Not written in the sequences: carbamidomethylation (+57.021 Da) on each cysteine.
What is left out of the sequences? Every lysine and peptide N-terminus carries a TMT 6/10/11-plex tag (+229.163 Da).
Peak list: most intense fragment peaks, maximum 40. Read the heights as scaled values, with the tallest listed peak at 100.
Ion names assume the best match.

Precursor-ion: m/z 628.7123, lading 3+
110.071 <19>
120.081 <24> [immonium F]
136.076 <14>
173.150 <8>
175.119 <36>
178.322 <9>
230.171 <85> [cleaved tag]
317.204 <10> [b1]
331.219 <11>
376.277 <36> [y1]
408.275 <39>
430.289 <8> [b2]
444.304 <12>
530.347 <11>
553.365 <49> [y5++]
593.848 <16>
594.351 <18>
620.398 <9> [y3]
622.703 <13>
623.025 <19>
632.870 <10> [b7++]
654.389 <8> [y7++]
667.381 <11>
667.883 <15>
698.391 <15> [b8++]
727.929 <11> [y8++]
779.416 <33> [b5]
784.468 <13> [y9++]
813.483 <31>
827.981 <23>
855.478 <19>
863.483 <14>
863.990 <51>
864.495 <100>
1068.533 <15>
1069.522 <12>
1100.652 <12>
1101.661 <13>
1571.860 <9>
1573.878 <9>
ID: SLFSDKQMIK - 99%
Modified residues: only the fixed ones
Monoisotopic mass: 1883.1159 Da
Precursor error: -0.4 ppm
Bond coverage: 7 of 9
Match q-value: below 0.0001
Protein: DNA replication licensing factor MCM4 (MCM4, P33991)
Taxon: Homo sapiens
Neutral mass: 1883.115 Da
Order taken from the database: S4-D5, K6-Q7

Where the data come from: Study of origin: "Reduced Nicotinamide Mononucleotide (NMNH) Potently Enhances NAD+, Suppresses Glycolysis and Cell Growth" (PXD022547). The biological material was derived from Homo sapiens. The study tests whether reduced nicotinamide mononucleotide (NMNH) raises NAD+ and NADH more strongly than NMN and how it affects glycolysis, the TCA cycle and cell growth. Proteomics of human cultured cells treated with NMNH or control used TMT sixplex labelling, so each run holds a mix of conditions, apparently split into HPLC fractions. Recorded for this sample: material: cultured cells. The protease here was trypsin. Note that the data were acquired on Orbitrap Fusion Lumos with HCD fragmentation.